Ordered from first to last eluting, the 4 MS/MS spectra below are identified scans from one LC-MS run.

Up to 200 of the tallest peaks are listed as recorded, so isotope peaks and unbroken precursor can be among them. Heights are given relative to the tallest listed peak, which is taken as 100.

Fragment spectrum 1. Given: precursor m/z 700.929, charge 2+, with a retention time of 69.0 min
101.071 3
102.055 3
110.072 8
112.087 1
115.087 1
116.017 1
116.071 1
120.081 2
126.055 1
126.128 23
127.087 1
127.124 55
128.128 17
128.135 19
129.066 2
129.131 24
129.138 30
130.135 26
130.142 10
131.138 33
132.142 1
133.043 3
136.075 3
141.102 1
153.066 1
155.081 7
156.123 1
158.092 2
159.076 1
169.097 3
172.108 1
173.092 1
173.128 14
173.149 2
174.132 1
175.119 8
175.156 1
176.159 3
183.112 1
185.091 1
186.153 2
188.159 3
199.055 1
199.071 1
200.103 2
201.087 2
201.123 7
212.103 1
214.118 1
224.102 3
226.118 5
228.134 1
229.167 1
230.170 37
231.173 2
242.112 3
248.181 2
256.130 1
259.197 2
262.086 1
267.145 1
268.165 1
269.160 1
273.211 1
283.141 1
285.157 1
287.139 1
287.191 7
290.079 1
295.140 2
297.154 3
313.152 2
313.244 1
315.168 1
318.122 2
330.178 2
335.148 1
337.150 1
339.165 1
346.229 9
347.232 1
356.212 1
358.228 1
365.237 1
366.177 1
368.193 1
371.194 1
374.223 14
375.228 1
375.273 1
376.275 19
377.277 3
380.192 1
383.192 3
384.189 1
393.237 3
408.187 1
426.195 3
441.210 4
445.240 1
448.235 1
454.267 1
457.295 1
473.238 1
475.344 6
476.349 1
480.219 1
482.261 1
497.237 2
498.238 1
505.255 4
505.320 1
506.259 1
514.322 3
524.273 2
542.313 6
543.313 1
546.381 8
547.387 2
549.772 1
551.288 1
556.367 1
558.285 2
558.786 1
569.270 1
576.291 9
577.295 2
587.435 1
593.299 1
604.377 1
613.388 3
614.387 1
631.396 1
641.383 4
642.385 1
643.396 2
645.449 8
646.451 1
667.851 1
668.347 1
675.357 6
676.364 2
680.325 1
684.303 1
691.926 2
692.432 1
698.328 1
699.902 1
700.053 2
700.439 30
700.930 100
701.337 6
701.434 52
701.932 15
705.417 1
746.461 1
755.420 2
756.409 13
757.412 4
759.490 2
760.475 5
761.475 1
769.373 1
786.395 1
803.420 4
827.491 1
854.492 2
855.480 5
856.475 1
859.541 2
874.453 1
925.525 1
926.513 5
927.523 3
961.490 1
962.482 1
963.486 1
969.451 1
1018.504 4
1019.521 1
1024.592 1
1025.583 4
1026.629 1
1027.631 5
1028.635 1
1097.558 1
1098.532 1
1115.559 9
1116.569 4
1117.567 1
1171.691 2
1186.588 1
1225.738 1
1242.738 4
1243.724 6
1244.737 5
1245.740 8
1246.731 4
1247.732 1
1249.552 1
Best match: (tmt)-GSPAVN(deam)VAVK(tmt) [99%]
Peak identities: 376.275 -> y1 | 475.344 -> y2 | 546.381 -> y3 | 645.449 -> y4 | 760.475 -> y5 | 859.541 -> y6 | 1027.631 -> y8 | 514.322 -> y8++ | 287.191 -> b1 | 374.223 -> b2 | 542.313 -> b4 | 641.383 -> b5 | 756.409 -> b6 | 855.480 -> b7 | 926.513 -> b8 | 1025.583 -> b9 | 356.212 -> b2-H2O | 259.197 -> a1 | 346.229 -> a2 | 613.388 -> a5 | 691.926 -> precursor-H2O++ | 700.930 -> precursor++ | 256.130 -> internal SPA | 268.165 -> internal PAV | 383.192 -> internal PAVN(deam) | 482.261 -> internal PAVN(deam)V | 230.170 -> cleaved tag | 126.128 -> reporter ion | 127.124 -> reporter ion | 128.128 -> reporter ion | 128.135 -> reporter ion | 129.131 -> reporter ion | 129.138 -> reporter ion | 130.135 -> reporter ion | 130.142 -> reporter ion | 131.138 -> reporter ion | 132.142 -> reporter ion 13C | 231.173 -> cleaved tag 13C | 347.232 -> a2 13C | 375.228 -> b2 13C | 377.277 -> y1 13C | 476.349 -> y2 13C | 543.313 -> b4 13C | 547.387 -> y3 13C | 614.387 -> a5 13C | 642.385 -> b5 13C | 646.451 -> y4 13C | 692.432 -> precursor-H2O++ 13C | 701.434 -> precursor++ 13C | 701.932 -> precursor++ 13C2 | 757.412 -> b6 13C | 761.475 -> y5 13C | 927.523 -> b8 13C | 1028.635 -> y8 13C

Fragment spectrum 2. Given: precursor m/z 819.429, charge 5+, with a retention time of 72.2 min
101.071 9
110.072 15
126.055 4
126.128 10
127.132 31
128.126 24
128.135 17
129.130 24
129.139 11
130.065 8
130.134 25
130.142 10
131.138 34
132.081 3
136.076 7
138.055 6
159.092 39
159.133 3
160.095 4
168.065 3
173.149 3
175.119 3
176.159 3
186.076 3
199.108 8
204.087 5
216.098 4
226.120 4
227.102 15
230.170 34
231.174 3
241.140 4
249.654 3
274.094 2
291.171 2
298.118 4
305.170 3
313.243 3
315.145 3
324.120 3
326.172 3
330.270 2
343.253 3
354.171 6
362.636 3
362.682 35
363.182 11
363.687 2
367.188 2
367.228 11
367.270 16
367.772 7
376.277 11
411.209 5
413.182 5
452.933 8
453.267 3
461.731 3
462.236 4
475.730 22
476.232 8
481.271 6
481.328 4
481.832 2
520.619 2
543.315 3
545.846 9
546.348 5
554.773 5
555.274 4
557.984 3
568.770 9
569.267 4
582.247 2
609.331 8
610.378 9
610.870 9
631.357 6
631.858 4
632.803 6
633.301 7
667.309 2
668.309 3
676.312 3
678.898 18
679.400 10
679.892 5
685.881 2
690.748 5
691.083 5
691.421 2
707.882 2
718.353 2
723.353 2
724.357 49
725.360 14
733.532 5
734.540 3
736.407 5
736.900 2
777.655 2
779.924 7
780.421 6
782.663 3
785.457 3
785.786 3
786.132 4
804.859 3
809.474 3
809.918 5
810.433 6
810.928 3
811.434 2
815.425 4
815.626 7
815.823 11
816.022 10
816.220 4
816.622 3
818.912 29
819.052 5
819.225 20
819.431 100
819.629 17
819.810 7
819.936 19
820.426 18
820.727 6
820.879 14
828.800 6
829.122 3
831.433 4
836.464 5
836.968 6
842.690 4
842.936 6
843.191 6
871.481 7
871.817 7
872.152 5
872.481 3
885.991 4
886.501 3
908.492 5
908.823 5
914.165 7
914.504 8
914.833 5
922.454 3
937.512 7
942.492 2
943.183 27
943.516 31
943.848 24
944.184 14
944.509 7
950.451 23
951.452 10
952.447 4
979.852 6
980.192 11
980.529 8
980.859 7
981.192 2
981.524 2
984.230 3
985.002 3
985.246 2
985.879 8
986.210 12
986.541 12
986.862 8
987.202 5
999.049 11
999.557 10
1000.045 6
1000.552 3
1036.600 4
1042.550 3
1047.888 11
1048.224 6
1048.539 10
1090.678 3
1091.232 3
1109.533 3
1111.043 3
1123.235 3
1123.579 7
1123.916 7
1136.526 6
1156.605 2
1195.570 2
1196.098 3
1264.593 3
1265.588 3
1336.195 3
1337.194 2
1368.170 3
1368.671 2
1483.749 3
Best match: (tmt)-HNQDPEWQSQEEK(tmt)PEVISDHEEIDK(tmt)K(tmt) via the M+2 peak [99%]
Peak identities: 376.277 -> y1 | 733.532 -> y2 | 367.270 -> y2++ | 481.328 -> y4++ | 1090.678 -> y5 | 545.846 -> y5++ | 610.378 -> y6++ | 678.898 -> y7++ | 452.933 -> y7+++ | 736.407 -> y8++ | 779.924 -> y9++ | 836.464 -> y10++ | 557.984 -> y10+++ | 885.991 -> y11++ | 999.049 -> y13++ | 785.457 -> y14+++ | 871.481 -> y16+++ | 914.165 -> y17+++ | 943.183 -> y18+++ | 985.879 -> y19+++ | 1047.888 -> y20+++ | 1123.235 -> y22+++ | 367.228 -> b1 | 481.271 -> b2 | 241.140 -> b2++ | 609.331 -> b3 | 305.170 -> b3++ | 724.357 -> b4 | 362.682 -> b4++ | 411.209 -> b5++ | 950.451 -> b6 | 475.730 -> b6++ | 1136.526 -> b7 | 568.770 -> b7++ | 1264.593 -> b8 | 632.803 -> b8++ | 676.312 -> b9++ | 804.859 -> b11++ | 1368.170 -> b19++ | 354.171 -> b4-NH3++ | 667.309 -> b9-H2O++ | 922.454 -> a6 | 815.425 -> precursor-H2O^5 | 815.626 -> precursor-NH3^5 | 199.108 -> internal PE-CO | 216.098 -> internal QS | 227.102 -> internal PE | 315.145 -> internal WQ | 326.172 -> internal PEV | 413.182 -> internal PEW | 101.071 -> Q immonium | 110.072 -> H immonium | 159.092 -> W immonium | 230.170 -> cleaved tag | 126.128 -> reporter ion | 127.132 -> reporter ion | 128.126 -> reporter ion | 128.135 -> reporter ion | 129.130 -> reporter ion | 129.139 -> reporter ion | 130.134 -> reporter ion | 130.142 -> reporter ion | 131.138 -> reporter ion | 160.095 -> W immonium 13C | 231.174 -> cleaved tag 13C | 363.182 -> b4++ 13C | 363.687 -> b4++ 13C2 | 367.772 -> y2++ 13C | 453.267 -> y7+++ 13C | 476.232 -> b6++ 13C | 481.832 -> y4++ 13C | 546.348 -> y5++ 13C | 569.267 -> b7++ 13C | 633.301 -> b8++ 13C | 679.400 -> y7++ 13C | 725.360 -> b4 13C | 734.540 -> y2 13C | 780.421 -> y9++ 13C | 785.786 -> y14+++ 13C | 815.823 -> precursor-NH3^5 13C | 816.022 -> precursor-NH3^5 13C2 | 816.220 -> precursor-NH3^5 13C3 | 836.968 -> y10++ 13C | 871.817 -> y16+++ 13C | 872.152 -> y16+++ 13C2 | 872.481 -> y16+++ 13C3 | 914.504 -> y17+++ 13C | 914.833 -> y17+++ 13C2 | 943.516 -> y18+++ 13C | 943.848 -> y18+++ 13C2 | 944.184 -> y18+++ 13C3 | 951.452 -> b6 13C | 952.447 -> b6 13C2 | 986.210 -> y19+++ 13C | 986.541 -> y19+++ 13C2 | 999.557 -> y13++ 13C | 1048.224 -> y20+++ 13C | 1123.579 -> y22+++ 13C | 1123.916 -> y22+++ 13C2 | 1265.588 -> b8 13C | 1368.671 -> b19++ 13C

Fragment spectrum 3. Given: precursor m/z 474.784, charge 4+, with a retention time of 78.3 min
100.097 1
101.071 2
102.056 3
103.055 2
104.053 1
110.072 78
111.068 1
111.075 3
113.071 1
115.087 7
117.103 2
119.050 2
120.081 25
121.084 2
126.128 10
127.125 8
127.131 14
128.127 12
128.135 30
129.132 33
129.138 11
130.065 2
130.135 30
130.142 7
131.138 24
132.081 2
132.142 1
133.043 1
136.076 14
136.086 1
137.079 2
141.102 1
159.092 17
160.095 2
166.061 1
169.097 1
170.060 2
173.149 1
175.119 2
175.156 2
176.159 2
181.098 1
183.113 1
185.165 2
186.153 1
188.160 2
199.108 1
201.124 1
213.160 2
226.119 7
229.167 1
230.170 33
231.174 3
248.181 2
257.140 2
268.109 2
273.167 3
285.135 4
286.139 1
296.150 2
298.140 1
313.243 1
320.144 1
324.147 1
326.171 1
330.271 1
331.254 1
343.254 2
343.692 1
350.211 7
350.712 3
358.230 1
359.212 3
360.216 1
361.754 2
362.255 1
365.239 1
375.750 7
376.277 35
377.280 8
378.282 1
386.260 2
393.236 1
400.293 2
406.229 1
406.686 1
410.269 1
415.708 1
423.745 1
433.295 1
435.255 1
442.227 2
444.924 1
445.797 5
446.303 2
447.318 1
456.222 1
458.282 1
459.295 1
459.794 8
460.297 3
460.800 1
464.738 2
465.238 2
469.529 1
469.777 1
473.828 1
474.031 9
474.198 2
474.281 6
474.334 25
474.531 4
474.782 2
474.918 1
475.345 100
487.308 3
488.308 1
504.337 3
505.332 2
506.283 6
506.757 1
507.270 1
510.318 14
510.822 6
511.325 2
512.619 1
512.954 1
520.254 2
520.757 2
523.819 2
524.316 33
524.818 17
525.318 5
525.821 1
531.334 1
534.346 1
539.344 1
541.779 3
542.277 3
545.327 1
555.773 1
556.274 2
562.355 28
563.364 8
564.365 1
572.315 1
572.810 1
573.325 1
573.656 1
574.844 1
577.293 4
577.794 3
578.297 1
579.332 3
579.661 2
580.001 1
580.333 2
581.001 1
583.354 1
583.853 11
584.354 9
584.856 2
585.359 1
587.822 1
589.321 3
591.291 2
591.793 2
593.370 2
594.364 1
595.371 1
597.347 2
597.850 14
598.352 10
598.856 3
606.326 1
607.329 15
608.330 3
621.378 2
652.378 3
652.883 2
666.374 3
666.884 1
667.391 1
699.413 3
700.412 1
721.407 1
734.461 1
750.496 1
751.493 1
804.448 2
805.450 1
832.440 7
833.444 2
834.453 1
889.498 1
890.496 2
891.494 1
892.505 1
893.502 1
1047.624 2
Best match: (tmt)-YK(tmt)PAEFHWK(tmt) via the M+3 peak [99%]
Peak identities: 376.277 -> y1 | 562.355 -> y2 | 699.413 -> y3 | 350.211 -> y3++ | 423.745 -> y4++ | 572.315 -> y7++ | 393.236 -> b1 | 750.496 -> b2 | 375.750 -> b2++ | 459.794 -> b4++ | 1047.624 -> b5 | 524.316 -> b5++ | 597.850 -> b6++ | 666.374 -> b7++ | 545.327 -> y2-NH3 | 273.167 -> y2-NH3++ | 365.239 -> a1 | 469.529 -> precursor-H2O++++ | 469.777 -> precursor-NH3++++ | 474.031 -> precursor++++ | 141.102 -> internal PA-CO | 169.097 -> internal PA | 257.140 -> internal FH-CO | 285.135 -> internal FH | 296.150 -> internal HW-CO | 298.140 -> internal PAE | 324.147 -> internal HW | 102.056 -> E immonium | 110.072 -> H immonium | 120.081 -> F immonium | 136.076 -> Y immonium | 159.092 -> W immonium | 230.170 -> cleaved tag | 126.128 -> reporter ion | 127.125 -> reporter ion | 127.131 -> reporter ion | 128.127 -> reporter ion | 128.135 -> reporter ion | 129.132 -> reporter ion | 129.138 -> reporter ion | 130.135 -> reporter ion | 130.142 -> reporter ion | 131.138 -> reporter ion | 111.075 -> H immonium 13C | 121.084 -> F immonium 13C | 132.142 -> reporter ion 13C | 137.079 -> Y immonium 13C | 160.095 -> W immonium 13C | 231.174 -> cleaved tag 13C | 286.139 -> internal FH 13C | 350.712 -> y3++ 13C | 377.280 -> y1 13C | 378.282 -> y1 13C2 | 460.297 -> b4++ 13C | 460.800 -> b4++ 13C2 | 474.281 -> precursor++++ 13C | 474.531 -> precursor++++ 13C2 | 474.782 -> precursor++++ 13C3 | 524.818 -> b5++ 13C | 525.318 -> b5++ 13C2 | 525.821 -> b5++ 13C3 | 598.352 -> b6++ 13C | 598.856 -> b6++ 13C2 | 700.412 -> y3 13C | 751.493 -> b2 13C

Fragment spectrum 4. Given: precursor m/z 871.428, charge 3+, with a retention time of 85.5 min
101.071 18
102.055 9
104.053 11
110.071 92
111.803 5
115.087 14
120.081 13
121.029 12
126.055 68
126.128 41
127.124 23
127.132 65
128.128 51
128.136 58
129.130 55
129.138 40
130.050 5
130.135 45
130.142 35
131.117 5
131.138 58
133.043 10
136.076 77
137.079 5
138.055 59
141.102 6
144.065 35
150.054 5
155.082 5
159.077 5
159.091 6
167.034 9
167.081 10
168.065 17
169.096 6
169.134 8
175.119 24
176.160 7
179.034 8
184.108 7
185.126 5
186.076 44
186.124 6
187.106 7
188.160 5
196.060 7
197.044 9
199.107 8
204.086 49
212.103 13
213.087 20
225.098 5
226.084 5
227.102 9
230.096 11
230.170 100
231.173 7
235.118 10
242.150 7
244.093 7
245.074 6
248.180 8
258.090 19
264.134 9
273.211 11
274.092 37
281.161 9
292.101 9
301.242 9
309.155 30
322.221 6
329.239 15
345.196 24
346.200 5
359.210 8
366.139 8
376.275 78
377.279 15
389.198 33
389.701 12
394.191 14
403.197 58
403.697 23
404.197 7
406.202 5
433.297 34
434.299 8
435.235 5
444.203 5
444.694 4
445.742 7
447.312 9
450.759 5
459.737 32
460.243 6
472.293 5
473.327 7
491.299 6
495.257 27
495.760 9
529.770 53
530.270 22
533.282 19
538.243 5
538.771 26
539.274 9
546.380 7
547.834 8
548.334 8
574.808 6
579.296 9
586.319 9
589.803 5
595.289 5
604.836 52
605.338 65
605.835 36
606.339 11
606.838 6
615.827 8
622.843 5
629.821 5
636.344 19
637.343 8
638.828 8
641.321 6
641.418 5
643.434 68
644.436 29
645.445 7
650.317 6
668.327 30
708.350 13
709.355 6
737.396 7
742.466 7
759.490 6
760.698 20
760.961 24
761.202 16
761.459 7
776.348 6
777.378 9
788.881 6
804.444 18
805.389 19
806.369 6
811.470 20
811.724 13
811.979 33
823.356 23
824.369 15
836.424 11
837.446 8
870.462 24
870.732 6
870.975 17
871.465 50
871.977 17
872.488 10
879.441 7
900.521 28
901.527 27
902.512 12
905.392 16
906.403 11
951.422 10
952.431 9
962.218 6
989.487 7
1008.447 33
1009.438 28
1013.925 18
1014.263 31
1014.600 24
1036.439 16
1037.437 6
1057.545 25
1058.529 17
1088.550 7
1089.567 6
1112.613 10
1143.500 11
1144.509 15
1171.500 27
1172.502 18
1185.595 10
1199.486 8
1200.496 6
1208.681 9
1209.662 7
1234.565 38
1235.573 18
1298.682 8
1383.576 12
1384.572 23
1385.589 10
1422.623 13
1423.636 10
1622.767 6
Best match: (tmt)-MYGSHLASISTPEEQDFINSR via the M+1 peak [99%]
Peak identities: 175.119 -> y1 | 636.344 -> y5 | 1234.565 -> y10 | 1622.767 -> y14 | 668.327 -> b4 | 805.389 -> b5 | 403.197 -> b5++ | 459.737 -> b6++ | 495.257 -> b7++ | 538.771 -> b8++ | 638.828 -> b10++ | 650.317 -> b4-H2O | 394.191 -> b5-H2O++ | 1058.529 -> b8-H2O | 529.770 -> b8-H2O++ | 629.821 -> b10-H2O++ | 101.071 -> Q immonium | 102.055 -> E immonium | 104.053 -> M immonium | 110.071 -> H immonium | 120.081 -> F immonium | 136.076 -> Y immonium | 230.170 -> cleaved tag | 126.128 -> reporter ion | 127.124 -> reporter ion | 127.132 -> reporter ion | 128.128 -> reporter ion | 128.136 -> reporter ion | 129.130 -> reporter ion | 129.138 -> reporter ion | 130.135 -> reporter ion | 130.142 -> reporter ion | 131.138 -> reporter ion | 137.079 -> Y immonium 13C | 231.173 -> cleaved tag 13C | 403.697 -> b5++ 13C | 404.197 -> b5++ 13C2 | 495.760 -> b7++ 13C | 530.270 -> b8-H2O++ 13C | 539.274 -> b8++ 13C | 637.343 -> y5 13C | 1235.573 -> y10 13C

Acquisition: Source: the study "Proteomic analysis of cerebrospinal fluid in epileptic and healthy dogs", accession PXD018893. Sample organism: Canis lupus familiaris. Cerebrospinal fluid proteomes of healthy dogs, dogs with idiopathic epilepsy with or without antiepileptic medication, and dogs with seizures due to structural brain abnormalities were compared. Individual samples were TMT-labelled and multiplexed with a pooled internal standard. CSF proteins (35 µg) reduced, alkylated, acetone-precipitated, trypsin-digested, TMT sixplex labelled with pooled internal standard; nanoLC on 50 cm PepMap C18, 120 min gradient, Q Exactive Plus positive mode DDA Top8 with HCD. Recorded for this sample: material: cerebrospinal fluid. The digesting enzyme was trypsin. Instrument of acquisition: Q Exactive Plus.